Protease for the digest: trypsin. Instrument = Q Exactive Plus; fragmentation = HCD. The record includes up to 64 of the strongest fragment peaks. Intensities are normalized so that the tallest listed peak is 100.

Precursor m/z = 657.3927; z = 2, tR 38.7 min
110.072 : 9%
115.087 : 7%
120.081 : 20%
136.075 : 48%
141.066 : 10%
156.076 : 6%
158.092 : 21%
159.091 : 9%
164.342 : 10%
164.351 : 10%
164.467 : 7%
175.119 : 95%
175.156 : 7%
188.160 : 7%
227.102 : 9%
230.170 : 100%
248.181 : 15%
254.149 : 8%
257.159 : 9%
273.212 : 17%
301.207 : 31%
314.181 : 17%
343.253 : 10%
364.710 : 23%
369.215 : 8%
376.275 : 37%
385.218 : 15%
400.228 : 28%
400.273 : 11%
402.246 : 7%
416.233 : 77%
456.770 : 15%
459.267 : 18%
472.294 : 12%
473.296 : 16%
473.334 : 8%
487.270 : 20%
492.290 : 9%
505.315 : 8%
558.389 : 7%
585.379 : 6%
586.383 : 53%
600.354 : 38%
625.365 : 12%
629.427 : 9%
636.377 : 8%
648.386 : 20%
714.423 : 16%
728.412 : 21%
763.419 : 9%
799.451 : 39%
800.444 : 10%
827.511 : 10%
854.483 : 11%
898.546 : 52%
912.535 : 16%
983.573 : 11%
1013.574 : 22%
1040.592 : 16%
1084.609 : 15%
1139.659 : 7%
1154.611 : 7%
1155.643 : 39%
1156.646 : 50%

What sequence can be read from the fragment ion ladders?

The precursor at m/z 657.3927 with charge 2+ has a neutral mass of 1312.771 Da.

The y series goes from the C-terminus, and its starting value is water plus a proton (19.018):
y1 175.119: +156.101 = R
y 402.246: +227.127 = a gap that could be A + R, or L/I + N, or Q + V
y 714.423: +312.177 = a gap, not read here
y 827.511: +113.088 = L/I
y 898.546: +71.035 = A
y 1013.574: +115.028 = D
Final y -> MH+: 300.20 = A with the terminal +229.16

From the N-terminus, the b series, with one proton (1.007) as its origin:
b1 301.207: +300.200 = A with the terminal +229.16
b2 416.233: +115.026 = D
b3 487.270: +71.037 = A
b4 600.354: +113.084 = L/I
b5 728.412: +128.058 = Q
b6 799.451: +71.039 = A
b7 912.535: +113.084 = L/I
b8 983.573: +71.038 = A
b9 1040.592: +57.019 = G
b10 1139.659: +99.067 = V
Difference between MH+ less water and the last b ion: 156.11 = R

The matching peptide is (tmt)-ADAIQALAGVR; 1312.767 Da is its calculated mass. These steps cannot tell L from I.

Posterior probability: 0.99
Annotated peaks: 158.09 [y1-NH3], 175.12 [y1], 230.17 [intact tag], 257.16 [y2-NH3], 273.21 [a1], 301.21 [b1], 314.18 [y3-NH3], 385.22 [y4-NH3], 402.25 [y4], 416.23 [b2], 487.27 [b3], 600.35 [b4], 648.39 [precursor-H2O^2+], 714.42 [y7], 728.41 [b5], 799.45 [b6], 827.51 [y8], 898.55 [y9], 912.54 [b7], 983.57 [b8], 1013.57 [y10], 1040.59 [b9], 1139.66 [b10]